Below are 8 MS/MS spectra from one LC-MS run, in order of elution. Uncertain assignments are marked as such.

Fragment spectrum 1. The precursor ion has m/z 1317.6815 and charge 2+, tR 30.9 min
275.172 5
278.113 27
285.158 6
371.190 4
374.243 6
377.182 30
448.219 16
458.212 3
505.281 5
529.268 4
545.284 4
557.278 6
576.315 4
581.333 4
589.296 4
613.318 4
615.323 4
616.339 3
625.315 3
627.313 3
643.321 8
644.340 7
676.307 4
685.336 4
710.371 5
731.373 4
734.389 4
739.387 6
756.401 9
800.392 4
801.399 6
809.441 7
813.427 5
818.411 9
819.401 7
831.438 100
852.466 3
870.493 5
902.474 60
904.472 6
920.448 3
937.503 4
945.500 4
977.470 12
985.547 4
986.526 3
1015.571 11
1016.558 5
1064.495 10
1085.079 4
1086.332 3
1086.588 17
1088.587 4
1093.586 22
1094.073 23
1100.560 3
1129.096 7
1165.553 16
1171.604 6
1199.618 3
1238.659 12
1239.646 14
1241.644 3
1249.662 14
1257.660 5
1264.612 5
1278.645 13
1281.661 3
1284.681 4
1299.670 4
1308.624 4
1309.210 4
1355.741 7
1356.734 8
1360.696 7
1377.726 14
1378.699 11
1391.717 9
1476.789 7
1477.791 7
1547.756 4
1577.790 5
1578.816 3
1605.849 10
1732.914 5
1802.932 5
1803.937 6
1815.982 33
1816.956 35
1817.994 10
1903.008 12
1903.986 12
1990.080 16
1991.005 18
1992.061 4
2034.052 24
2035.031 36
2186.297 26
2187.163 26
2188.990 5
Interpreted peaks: 275.172 is y2 +QK, 374.243 is y3 +V, 505.281 is y4 +M, 576.315 is y5 +A, 734.389 is y7 +GT, 831.438 is y8 +P, 902.474 is y9 +A, 1015.571 is y10 +I, 1086.588 is y11 +A, 1249.662 is y12 +Y, 1377.726 is y13 +Q, 1476.789 is y14 +V, 1605.849 is y15 +E, 1815.982 is y17 +PI, 1903.008 is y18 +S, 1093.586 is y21^2+ +PVS, 1129.096 is y22^2+ +A, 278.113 is b2 +YN, 377.182 is b3 +V, 448.219 is b4 +A, 644.340 is b6 +PV, 731.373 is b7 +S, 818.411 is b8 +S, 1547.756 is b14, 1802.932 is b17 +AIA, 813.427 is y8-H2O, 616.339 is y12-H2O^2+, 1360.696 is y13-NH3, 986.526 is y19-H2O^2+, 1085.079 is y21-NH3^2+, 627.313 is b6-NH3, 800.392 is b8-H2O, 1238.659 is b12-H2O, 1239.646 is b12-NH3, 285.158 is NVA internal, 371.190 is PVSS internal, 557.278 is PGTAMV internal, 581.333 is PVSSPI internal, 801.399 is b8-H2O isotope, 1477.791 is y14 isotope, 1803.937 is b17 isotope
Top candidate: YNVAPVSSPIEVQYAIAPGTAMVQK isolated at M+1 (80%); or anything else (20%)

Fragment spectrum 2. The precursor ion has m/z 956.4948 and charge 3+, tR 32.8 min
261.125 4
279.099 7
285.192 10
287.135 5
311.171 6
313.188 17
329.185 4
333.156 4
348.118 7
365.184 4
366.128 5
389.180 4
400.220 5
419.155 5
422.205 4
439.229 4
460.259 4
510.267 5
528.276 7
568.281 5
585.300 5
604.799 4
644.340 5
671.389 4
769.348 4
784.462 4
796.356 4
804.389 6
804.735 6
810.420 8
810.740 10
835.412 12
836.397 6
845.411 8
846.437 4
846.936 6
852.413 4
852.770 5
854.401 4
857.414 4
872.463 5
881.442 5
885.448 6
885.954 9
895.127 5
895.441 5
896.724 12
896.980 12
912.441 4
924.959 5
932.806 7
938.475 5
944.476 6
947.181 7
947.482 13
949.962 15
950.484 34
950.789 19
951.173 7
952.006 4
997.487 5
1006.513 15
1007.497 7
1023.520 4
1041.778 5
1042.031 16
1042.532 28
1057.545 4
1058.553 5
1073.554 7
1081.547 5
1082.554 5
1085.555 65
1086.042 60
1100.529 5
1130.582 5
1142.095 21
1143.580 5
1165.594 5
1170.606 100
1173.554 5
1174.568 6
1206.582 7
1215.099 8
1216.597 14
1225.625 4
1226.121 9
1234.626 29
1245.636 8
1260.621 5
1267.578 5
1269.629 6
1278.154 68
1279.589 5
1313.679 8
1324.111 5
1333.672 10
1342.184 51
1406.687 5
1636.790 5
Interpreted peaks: 460.259 is y3 +RER, 365.184 is y6^2+ +GPD, 644.340 is y12^2+, 885.448 is y14^2+ +QK(+226.08), 949.962 is y15^2+ +E, 1006.513 is y16^2+ +L, 1042.031 is y17^2+ +A, 1085.555 is y18^2+ +S, 1142.095 is y19^2+ +L, 1170.606 is y20^2+ +G, 1234.626 is y21^2+ +Q, 1278.154 is y22^2+ +S, 1313.679 is y23^2+ +A, 1342.184 is y24^2+ +G, 895.127 is y24^3+, 313.188 is b4, 400.220 is b5 +S, 528.276 is b6 +Q, 585.300 is b7 +G, 287.135 is y2-NH3, 1269.629 is y12-H2O, 1225.625 is y21-H2O^2+, 1226.121 is y21-NH3^2+, 1333.672 is y24-NH3^2+, 510.267 is b6-H2O, 568.281 is b7-NH3, 1081.547 is b12-NH3, 285.192 is a4, 950.484 is precursor-H2O^3+, 329.185 is LGAS internal, 885.954 is y14^2+ isotope, 1042.532 is y17^2+ isotope, 1082.554 is b12-NH3 isotope
Top candidate: ALGASQGLSALEQK(+226.08)SLSGLTGPDRER (85%); or anything else (15%)

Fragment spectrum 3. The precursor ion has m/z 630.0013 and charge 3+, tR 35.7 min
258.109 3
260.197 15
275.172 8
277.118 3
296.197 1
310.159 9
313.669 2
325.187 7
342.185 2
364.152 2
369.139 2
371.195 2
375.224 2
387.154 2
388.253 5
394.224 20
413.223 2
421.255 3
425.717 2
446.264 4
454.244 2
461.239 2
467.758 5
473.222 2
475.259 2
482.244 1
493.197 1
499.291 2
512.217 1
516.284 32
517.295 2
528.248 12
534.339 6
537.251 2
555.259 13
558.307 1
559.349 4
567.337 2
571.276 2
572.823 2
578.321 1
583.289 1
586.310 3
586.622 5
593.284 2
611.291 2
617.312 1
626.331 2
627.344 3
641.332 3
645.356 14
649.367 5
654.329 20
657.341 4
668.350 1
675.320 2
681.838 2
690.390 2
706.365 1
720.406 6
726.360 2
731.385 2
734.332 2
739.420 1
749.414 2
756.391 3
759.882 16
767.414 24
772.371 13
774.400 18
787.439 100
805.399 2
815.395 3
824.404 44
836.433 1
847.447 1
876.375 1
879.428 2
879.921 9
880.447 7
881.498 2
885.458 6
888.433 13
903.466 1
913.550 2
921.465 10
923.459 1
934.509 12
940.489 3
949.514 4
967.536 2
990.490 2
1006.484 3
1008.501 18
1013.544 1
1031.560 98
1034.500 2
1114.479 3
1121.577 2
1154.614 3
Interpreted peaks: 275.172 is y3 +AGK, 388.253 is y4 +L, 645.356 is y6 +EQ, 774.400 is y7 +E, 921.465 is y8 +F, 461.239 is y8^2+, 1008.501 is y9 +S, 1121.577 is y10 +I, 555.259 is b3 +AEK(+226.08), 654.329 is b4 +V, 767.414 is b5 +I, 967.536 is b7 +IS, 499.291 is y5-NH3, 627.344 is y6-H2O, 756.391 is y7-H2O, 903.466 is y8-H2O, 990.490 is y9-H2O, 537.251 is b3-H2O, 949.514 is b7-H2O, 475.259 is b7-H2O^2+, 626.331 is a4, 739.420 is a5, 364.152 is SFE internal, 369.139 is EEQ-H2O internal, 371.195 is EQL internal, 387.154 is EEQ internal, 493.197 is SFEE internal, 567.337 is K(+226.08)VI internal, 583.289 is EK(+226.08)V internal
Top candidate: AEK(+226.08)VIISFEEQLAGK (90%)

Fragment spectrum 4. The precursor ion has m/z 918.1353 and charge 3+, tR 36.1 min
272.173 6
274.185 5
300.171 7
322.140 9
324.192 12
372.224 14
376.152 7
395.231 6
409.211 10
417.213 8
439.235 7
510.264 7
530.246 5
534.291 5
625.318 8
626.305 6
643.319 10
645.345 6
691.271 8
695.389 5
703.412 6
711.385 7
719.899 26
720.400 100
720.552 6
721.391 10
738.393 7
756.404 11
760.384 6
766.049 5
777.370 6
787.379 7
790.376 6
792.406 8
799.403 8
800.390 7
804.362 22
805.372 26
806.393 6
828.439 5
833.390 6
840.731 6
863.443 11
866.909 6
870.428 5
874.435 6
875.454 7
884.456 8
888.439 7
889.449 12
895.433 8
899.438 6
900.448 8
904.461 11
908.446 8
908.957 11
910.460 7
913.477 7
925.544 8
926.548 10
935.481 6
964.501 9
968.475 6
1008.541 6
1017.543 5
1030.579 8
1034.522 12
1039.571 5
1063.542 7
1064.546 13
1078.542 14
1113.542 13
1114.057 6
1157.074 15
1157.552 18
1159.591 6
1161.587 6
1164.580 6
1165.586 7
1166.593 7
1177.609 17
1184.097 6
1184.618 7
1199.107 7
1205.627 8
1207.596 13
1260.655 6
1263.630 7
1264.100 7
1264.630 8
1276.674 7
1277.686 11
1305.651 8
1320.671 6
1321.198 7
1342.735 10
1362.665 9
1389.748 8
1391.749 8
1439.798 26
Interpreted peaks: 372.224 is y4, 703.412 is y7 +AFI, 863.443 is y8 +C(+57.02), 964.501 is y9 +T, 1078.542 is y10 +N, 1177.609 is y11 +V, 1276.674 is y12 +V, 1389.748 is y13 +I, 695.389 is y13^2+, 322.140 is b3 +GYT, 534.291 is b5 +LV, 1362.665 is b13, 1159.591 is y11-H2O, 417.213 is b4-H2O, 1277.686 is y12 isotope
Top candidate: GYTLVQEASDAQVIVVNTC(+57.02)AFIGPAK isolated at M+1 (70%); or GYTLVQEASDAQ(+0.98)VIVVNTC(+57.02)AFIGPAK (10%); or GYTLVQ(+0.98)EASDAQVIVVNTC(+57.02)AFIGPAK (10%)

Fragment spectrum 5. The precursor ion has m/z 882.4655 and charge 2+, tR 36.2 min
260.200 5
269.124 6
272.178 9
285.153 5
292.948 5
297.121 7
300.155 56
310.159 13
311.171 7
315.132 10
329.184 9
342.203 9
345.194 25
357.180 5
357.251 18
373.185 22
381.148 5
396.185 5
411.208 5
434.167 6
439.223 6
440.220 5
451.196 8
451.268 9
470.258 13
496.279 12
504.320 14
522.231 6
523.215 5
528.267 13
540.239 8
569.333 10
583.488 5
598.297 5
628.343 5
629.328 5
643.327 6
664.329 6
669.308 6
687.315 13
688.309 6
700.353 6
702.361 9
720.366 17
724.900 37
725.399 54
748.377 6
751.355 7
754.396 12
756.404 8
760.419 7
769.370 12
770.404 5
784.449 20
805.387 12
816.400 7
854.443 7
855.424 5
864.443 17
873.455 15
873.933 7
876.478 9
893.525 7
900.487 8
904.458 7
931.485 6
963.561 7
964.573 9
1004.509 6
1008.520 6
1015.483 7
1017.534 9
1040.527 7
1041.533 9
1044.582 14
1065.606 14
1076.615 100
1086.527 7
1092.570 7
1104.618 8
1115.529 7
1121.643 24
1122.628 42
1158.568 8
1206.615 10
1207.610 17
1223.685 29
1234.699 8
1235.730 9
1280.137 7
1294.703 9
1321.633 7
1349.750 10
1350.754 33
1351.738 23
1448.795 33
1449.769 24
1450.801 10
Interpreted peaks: 260.200 is y2 +LK, 357.251 is y3 +P, 504.320 is y4 +F, 1076.615 is y10, 1223.685 is y11 +F, 1294.703 is y12 +A, 1351.738 is y13 +G, 1448.795 is y14 +P, 724.900 is y14^2+, 760.419 is y15^2+ +A, 315.132 is b3 +ENA, 540.239 is b6 +PGA, 687.315 is b7 +F, 297.121 is b3-H2O, 451.196 is b5-H2O, 522.231 is b6-H2O, 523.215 is b6-NH3, 669.308 is b7-H2O, 873.455 is precursor-NH3^2+, 329.184 is TAGV internal, 373.185 is PGAF internal, 725.399 is y14^2+ isotope
Top candidate: ENAPGAFPFTAGVFPLK isolated at M+1 (99%)

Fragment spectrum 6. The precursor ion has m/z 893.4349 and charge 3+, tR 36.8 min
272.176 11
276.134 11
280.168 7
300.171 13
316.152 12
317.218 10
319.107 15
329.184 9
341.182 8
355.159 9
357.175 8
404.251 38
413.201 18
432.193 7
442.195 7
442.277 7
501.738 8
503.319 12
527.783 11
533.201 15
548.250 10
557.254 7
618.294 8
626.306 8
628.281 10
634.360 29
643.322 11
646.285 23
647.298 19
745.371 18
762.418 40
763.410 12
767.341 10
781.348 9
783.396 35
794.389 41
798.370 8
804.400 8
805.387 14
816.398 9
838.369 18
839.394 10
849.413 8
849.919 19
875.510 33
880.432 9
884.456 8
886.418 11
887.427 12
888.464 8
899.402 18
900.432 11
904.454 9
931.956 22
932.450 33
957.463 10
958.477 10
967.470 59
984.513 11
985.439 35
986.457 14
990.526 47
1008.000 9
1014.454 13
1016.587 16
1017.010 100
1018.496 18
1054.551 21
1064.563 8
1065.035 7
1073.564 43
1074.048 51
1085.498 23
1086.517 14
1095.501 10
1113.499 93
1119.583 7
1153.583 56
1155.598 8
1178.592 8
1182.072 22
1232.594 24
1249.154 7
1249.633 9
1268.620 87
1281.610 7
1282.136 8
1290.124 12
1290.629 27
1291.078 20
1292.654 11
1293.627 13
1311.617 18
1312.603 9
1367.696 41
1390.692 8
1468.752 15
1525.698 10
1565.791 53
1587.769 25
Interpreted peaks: -
Top candidate: no peptide assigned

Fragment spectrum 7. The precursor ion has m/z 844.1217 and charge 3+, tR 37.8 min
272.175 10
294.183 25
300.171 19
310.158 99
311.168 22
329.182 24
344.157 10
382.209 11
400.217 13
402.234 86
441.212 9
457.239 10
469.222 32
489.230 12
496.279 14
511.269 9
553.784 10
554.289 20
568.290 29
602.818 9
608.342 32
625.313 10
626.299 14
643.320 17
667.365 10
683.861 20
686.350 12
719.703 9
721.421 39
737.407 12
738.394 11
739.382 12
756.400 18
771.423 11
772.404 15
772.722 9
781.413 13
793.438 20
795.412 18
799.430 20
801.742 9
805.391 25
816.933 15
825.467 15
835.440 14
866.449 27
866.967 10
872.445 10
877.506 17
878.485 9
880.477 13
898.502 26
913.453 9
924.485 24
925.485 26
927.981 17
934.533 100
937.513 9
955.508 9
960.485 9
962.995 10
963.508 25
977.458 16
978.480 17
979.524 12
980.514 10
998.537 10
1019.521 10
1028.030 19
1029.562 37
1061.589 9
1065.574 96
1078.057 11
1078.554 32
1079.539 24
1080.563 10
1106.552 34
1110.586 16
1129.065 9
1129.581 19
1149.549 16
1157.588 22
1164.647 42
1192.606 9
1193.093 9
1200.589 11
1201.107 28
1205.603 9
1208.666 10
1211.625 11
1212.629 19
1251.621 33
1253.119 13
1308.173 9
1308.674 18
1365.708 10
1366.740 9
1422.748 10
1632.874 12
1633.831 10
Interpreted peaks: 294.183 is y2 +FK, 608.342 is y6, 721.421 is y7 +L, 877.506 is y9 +GV, 934.533 is y10 +G, 1065.574 is y11 +M, 1164.647 is y12 +V, 1632.874 is y15 +GGK(+226.08), 816.933 is y15^2+, 329.182 is b4, 400.217 is b5 +A, 686.350 is b9, 799.430 is b10 +I, 898.502 is b11 +V, 955.508 is b12 +G, 1366.740 is b14 +GK(+226.08), 683.861 is b14^2+, 1192.606 is b25^2+, 402.234 is y8-NH3^2+, 311.168 is b4-H2O, 382.209 is b5-H2O, 554.289 is b7-H2O, 781.413 is b10-H2O, 880.477 is b11-H2O, 937.513 is b12-H2O, 1110.586 is b24-NH3^2+, 469.222 is GGK(+226.08) internal, 511.269 is GK(+226.08)V internal, 568.290 is VGGK(+226.08) internal
Top candidate: AGLSAATGGIVGGK(+226.08)VMGGVLGGTVFK (90%)

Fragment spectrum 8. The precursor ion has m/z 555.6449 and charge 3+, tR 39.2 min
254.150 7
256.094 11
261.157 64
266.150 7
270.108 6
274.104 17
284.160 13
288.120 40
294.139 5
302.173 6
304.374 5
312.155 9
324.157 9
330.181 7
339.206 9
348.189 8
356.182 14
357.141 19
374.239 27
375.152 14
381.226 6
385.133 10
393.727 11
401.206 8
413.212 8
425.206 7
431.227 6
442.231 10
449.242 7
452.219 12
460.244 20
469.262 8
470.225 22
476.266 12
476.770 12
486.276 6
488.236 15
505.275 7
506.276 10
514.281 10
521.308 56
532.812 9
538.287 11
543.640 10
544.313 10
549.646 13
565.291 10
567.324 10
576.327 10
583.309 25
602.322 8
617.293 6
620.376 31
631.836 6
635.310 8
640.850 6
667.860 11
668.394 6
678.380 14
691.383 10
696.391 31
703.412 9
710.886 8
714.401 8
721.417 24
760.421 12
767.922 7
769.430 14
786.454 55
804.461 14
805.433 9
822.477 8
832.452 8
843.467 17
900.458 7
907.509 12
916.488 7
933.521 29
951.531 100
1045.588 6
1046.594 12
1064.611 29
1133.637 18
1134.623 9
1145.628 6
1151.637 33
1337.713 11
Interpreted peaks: 261.157 is y2 +NK, 374.239 is y3 +L, 521.308 is y4 +F, 620.376 is y5 +V, 721.417 is y6 +T, 804.461 is y7 +T(-18.01), 951.531 is y8 +F, 476.266 is y8^2+, 1064.611 is y9 +L, 532.812 is y9^2+, 1151.637 is y10 +S, 576.327 is y10^2+, 640.850 is y11^2+ +E, 1337.713 is y12 +G, 514.281 is b5, 714.401 is b7 +SL, 302.173 is y5-NH3^2+, 703.412 is y6-H2O, 786.454 is y7-H2O, 393.727 is y7-H2O^2+, 933.521 is y8-H2O, 1046.594 is y9-H2O, 1133.637 is y10-H2O, 1134.623 is y10-NH3, 567.324 is y10-H2O^2+, 631.836 is y11-H2O^2+, 710.886 is y13-H2O^2+, 767.922 is y14-NH3^2+, 583.309 is b6-H2O, 696.391 is b7-H2O, 843.467 is b8-H2O, 549.646 is precursor-H2O^3+, 256.094 is GES-H2O internal, 266.150 is T(-18.01)TV-H2O internal, 270.108 is TGE-H2O internal, 274.104 is GES internal, 284.160 is T(-18.01)TV internal, 288.120 is TGE internal, 330.181 is SLF-H2O internal, 348.189 is SLF internal, 375.152 is TGES internal, 431.227 is SLFT(-18.01) internal, 476.770 is y8^2+ isotope
Top candidate: LLTGESLFT(-18.01)TVFLNK (75%); or LLTGESLFTT(-18.01)VFLNK (10%)

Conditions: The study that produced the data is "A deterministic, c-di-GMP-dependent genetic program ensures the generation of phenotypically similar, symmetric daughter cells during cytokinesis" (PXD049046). Taxonomy: Myxococcus xanthus. Recorded for this sample: material: cells; treatment: biotin 100 µM and cephalexin 35 µg/ml; time: 4 h; medium: 1% CTT liquid medium; extract: streptavidin enrichment of biotinylated proteins, on-bead tryptic digest. The proteins underwent trypsin digestion. These are HCD spectra acquired on Orbitrap Exploris 480.